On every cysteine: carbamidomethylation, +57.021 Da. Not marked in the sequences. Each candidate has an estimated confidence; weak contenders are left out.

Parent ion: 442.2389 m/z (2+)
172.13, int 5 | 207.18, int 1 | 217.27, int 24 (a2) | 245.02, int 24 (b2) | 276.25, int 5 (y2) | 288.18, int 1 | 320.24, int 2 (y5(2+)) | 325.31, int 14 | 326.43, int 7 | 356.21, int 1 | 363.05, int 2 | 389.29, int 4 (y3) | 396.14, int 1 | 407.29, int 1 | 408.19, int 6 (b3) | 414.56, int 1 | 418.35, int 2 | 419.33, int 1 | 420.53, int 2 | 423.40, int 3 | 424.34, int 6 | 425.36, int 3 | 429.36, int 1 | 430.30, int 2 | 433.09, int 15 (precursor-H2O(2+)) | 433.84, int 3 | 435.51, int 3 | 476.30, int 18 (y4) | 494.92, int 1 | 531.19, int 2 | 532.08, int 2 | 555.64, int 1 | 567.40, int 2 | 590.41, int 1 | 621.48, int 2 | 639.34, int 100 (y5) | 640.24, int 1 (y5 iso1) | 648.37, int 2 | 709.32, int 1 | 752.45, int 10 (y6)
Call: MLYSLTR
ID confidence: 99%
Calculated monoisotopic mass: 882.4633 Da
Mass error: -0.1 ppm
Explained intensity: 74%
Bonds covered: 5 of 6
Order not shown by the fragments: T6-R7

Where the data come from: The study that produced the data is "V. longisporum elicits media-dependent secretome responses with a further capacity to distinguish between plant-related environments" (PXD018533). The sample derives from Verticillium longisporum. Recorded for this sample: strain: Vl43; material: culture supernatant (exoproteome); medium: simulated xylem medium; time: 4 days in test medium after 4 days pre-culture. Peptides were generated by digestion with trypsin. Fragmentation was carried out by CID, with LTQ Orbitrap Velos as the instrument. Fragment m/z values are accurate only to about 0.5.